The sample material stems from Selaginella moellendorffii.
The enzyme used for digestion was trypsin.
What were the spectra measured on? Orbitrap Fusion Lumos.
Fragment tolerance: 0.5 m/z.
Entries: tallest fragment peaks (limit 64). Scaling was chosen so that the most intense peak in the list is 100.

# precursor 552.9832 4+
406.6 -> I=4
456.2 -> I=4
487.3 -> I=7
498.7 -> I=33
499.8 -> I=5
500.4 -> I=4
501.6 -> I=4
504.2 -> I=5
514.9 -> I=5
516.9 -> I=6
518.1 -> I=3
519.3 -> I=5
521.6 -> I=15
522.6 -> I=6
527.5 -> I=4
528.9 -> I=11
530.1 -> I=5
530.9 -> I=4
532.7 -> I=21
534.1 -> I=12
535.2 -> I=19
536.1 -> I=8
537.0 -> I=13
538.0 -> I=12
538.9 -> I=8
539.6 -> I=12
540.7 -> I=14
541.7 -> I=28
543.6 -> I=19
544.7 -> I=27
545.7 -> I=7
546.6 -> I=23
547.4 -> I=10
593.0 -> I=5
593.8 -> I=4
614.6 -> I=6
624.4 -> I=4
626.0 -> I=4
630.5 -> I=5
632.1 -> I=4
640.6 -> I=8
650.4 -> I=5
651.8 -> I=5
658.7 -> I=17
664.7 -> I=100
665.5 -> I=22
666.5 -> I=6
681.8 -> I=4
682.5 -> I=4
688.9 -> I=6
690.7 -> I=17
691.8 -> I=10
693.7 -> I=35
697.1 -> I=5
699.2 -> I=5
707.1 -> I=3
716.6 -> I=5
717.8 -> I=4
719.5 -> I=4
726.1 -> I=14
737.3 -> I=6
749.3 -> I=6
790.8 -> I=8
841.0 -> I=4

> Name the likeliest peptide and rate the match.
MSPGEQEAESPHSQEEGDHK - 99%

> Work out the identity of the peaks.
y4 456.2
y12^2 690.7
y13^2 +A 726.1
y14^2 +E 790.8
y18^3 664.7
y19^3 +S 693.7

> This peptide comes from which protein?
Uncharacterized protein (SELMODRAFT_442807, D8RWB4), residues 18 to 37.